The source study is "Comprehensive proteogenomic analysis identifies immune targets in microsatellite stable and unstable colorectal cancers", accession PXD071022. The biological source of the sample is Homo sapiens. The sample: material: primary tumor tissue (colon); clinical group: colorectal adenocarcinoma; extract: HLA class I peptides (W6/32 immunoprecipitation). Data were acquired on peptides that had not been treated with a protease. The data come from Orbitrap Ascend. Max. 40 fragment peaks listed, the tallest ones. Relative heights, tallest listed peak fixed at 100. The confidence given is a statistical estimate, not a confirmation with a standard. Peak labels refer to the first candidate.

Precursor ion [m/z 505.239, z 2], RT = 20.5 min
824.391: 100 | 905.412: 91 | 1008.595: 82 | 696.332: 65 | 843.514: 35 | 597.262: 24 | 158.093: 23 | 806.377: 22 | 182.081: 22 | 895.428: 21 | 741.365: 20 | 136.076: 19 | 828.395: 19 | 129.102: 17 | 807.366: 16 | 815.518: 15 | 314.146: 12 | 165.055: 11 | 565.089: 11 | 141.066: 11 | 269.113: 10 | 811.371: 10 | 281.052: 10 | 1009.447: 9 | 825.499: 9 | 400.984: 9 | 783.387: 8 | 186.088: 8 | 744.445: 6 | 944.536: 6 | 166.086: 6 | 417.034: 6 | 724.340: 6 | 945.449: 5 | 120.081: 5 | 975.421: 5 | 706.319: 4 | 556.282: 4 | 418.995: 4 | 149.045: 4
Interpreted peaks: 182.081 y(1) | 269.113 y(2) | 597.262 y(5) | 696.332 y(6) | 824.391 y(7) | 895.428 y(8) | 186.088 b(2) | 314.146 b(3) | 741.365 b(7) | 828.395 b(8) | 806.377 y(7)-H2O | 807.366 y(7)-NH3 | 724.340 b(7)-NH3 | 811.371 b(8)-NH3 | 158.093 a(2) | 136.076 imm. Y
Leading candidate: NAQVRGDSY
Posterior probability: 0.99
Theoretical neutral mass: 1008.4625 Da; Protein: Transmembrane protein 50B (TMEM50B, P56557); Residues: 77-85; Precursor neutral mass: 1008.463 Da